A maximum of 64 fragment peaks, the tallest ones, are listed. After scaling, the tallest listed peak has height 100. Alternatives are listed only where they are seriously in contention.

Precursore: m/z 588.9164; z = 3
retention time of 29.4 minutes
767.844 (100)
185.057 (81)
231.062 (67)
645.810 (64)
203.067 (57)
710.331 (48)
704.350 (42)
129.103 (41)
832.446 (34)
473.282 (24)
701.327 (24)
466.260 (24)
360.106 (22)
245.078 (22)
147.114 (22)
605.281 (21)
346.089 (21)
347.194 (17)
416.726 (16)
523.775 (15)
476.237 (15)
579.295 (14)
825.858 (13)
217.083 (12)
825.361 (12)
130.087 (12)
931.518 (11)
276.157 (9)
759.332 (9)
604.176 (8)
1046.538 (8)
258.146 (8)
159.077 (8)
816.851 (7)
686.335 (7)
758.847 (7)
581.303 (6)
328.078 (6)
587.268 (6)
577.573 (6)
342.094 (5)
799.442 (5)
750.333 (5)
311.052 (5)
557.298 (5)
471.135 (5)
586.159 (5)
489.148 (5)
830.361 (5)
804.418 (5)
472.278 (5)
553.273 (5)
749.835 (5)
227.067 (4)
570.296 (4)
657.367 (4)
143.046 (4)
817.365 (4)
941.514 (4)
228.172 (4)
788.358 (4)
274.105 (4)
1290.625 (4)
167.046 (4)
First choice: DDDEDEDVKVEEAEK
Confidence: 99%
Modifications: none
Formula: C70H109N17O36
Calculated monoisotopic mass: 1763.7221 Da
Precursor error: +3.0 ppm
Explained intensity: 79%
Organism: Homo sapiens
Observed mass: 1763.727 Da
Peaks accounted for:
767.844 (100) y13++
185.057 (81) ?
231.062 (67) b2
645.810 (64) y11++
203.067 (57) a2
710.331 (48) y12++
704.350 (42) y6
129.103 (41) y1-H2O
832.446 (34) y7
473.282 (24) ?
701.327 (24) y12-H2O++
466.260 (24) y8++
360.106 (22) int(DDE)
245.078 (22) int(DE)
147.114 (22) y1
605.281 (21) y5
346.089 (21) b3
347.194 (17) y3
416.726 (16) y7++
523.775 (15) y9++
476.237 (15) y4
579.295 (14) y10-H2O++
825.858 (13) y14++ isotope
217.083 (12) int(DE-CO)
825.361 (12) y14++
130.087 (12) y1-NH3
931.518 (11) y8
276.157 (9) y2
759.332 (9) y13-NH3++
604.176 (8) ?
1046.538 (8) y9
258.146 (8) y2-H2O
159.077 (8) ?
816.851 (7) y14-NH3++
686.335 (7) y6-H2O
758.847 (7) y13-H2O++
581.303 (6) ?
328.078 (6) b3-H2O
587.268 (6) y5-H2O
577.573 (6) ?
342.094 (5) int(DDE-H2O)
799.442 (5) ?
750.333 (5) ?
311.052 (5) ?
557.298 (5) ?
471.135 (5) ?
586.159 (5) ?
489.148 (5) int(DEDE)
830.361 (5) ?
804.418 (5) ?
472.278 (5) ?
553.273 (5) ?
749.835 (5) ?
227.067 (4) int(DE-H2O)
570.296 (4) ?
657.367 (4) ?
143.046 (4) ?
817.365 (4) ?
941.514 (4) ?
228.172 (4) int(VK)
788.358 (4) ?
274.105 (4) ?
1290.625 (4) ?
167.046 (4) ?

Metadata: Sample: Homo sapiens. Method used for fragmentation: HCD.